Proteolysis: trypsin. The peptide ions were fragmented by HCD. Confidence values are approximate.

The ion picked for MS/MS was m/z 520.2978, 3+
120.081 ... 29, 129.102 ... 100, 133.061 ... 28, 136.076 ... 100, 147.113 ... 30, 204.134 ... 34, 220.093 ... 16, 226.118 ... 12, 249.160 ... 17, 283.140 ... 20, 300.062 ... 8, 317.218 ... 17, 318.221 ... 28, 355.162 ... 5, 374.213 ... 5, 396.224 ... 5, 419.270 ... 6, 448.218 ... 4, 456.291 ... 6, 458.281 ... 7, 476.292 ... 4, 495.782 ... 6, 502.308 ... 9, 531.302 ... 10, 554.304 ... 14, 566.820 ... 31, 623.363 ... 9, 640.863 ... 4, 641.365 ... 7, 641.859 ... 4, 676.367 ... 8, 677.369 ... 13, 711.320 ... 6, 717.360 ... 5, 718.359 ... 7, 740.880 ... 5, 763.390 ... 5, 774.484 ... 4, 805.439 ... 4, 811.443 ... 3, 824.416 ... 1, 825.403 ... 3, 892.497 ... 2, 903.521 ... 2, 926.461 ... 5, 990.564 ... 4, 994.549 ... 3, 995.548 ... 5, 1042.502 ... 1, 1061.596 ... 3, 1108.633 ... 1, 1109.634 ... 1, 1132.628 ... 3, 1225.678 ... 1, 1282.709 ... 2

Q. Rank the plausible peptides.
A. {"EALIAASETLKERK": "very strong, 99%"}

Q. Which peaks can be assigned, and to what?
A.
129.102: y1-H2O
147.113: y1
495.782: y8²⁺
531.302: y9²⁺
566.820: y10²⁺
623.363: y11²⁺
774.484: y6
903.521: y7
990.564: y8
1061.596: y9
1132.628: y10

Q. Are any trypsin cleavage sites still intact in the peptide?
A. The count is 2, after K11 and R13.